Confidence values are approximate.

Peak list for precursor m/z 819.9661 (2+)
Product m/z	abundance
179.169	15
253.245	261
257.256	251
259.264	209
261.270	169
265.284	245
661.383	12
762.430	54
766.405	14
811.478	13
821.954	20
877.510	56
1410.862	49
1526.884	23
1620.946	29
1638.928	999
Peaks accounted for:
- 877.510: y6
- 1410.862: y8
- 661.383: b3
- 762.430: b4
- 1638.928: prec
Potential peptides:
- [+42.0106]-ADK[+304.2071]TPGGSQK[+304.2071] | 90%
Molecular formula: C58[13C]14H121N15[15N]4O23 | Calculated monoisotopic mass: 1637.9234 Da | Precursor mass error: -3.5 ppm | Explained intensity: 48% | Bond coverage: 3 of 9 | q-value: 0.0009 | Observed mass: 1637.918 Da

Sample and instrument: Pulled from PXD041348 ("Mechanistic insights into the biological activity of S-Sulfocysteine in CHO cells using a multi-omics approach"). Species sampled: Cricetulus griseus. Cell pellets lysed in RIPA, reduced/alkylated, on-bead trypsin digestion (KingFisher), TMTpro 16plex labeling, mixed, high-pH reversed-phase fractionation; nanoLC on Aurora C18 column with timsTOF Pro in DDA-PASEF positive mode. The sample: run type: fraction series; strain: CHO-K1 GS; material: cells; extract: tryptic peptides, high pH reversed-phase fraction; fraction: fraction 2. The protease here was trypsin. Spectrometer: timsTOF Pro.